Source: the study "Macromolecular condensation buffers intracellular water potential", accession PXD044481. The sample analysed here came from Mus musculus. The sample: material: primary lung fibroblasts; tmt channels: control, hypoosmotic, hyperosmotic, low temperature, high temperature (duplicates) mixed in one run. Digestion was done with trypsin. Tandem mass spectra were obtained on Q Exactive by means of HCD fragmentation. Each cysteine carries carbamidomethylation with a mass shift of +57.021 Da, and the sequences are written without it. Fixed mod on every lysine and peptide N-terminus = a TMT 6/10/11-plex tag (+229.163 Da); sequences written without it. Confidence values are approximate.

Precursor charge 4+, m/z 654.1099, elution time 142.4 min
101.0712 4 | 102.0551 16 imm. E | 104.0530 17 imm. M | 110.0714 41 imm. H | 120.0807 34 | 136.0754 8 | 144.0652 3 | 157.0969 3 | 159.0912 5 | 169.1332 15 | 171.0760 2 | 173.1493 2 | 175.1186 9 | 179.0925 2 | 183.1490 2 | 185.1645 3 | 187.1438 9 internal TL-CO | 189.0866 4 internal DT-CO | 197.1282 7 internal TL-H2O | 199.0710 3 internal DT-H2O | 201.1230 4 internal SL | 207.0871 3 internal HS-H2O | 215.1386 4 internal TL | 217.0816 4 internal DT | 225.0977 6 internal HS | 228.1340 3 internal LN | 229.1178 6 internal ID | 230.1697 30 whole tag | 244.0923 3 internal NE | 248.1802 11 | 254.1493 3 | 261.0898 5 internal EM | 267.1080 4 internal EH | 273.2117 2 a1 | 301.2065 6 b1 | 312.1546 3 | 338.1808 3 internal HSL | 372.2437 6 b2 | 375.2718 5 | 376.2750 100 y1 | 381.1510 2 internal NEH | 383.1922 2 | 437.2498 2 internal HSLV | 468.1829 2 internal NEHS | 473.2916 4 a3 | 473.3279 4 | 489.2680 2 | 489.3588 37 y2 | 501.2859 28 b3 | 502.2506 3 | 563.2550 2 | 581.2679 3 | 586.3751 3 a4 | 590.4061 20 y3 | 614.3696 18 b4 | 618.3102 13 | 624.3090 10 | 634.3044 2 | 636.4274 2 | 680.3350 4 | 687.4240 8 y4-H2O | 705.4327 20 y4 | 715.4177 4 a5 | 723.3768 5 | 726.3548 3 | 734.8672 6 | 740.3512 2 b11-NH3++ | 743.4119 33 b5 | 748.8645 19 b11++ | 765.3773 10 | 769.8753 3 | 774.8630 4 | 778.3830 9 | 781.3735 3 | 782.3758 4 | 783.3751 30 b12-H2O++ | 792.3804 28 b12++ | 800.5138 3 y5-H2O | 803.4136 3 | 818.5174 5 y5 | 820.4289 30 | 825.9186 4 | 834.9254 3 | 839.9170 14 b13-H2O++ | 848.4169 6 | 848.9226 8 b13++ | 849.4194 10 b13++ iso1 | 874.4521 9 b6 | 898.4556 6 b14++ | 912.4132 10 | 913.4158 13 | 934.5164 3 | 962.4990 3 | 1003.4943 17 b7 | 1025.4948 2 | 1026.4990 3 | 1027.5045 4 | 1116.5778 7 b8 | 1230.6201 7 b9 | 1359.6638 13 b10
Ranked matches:
#1 AAELEMELNEHSLVIDTLK | very high
Chemical formula: C109[13C]8H195N25[15N]2O37S
Calculated mass: 2612.4137 Da
Share of listed intensity explained: 69%
Protein match: Prefoldin subunit 2 (Pfdn2, O70591)
Location: 44-62
Residues the ladder does not order: none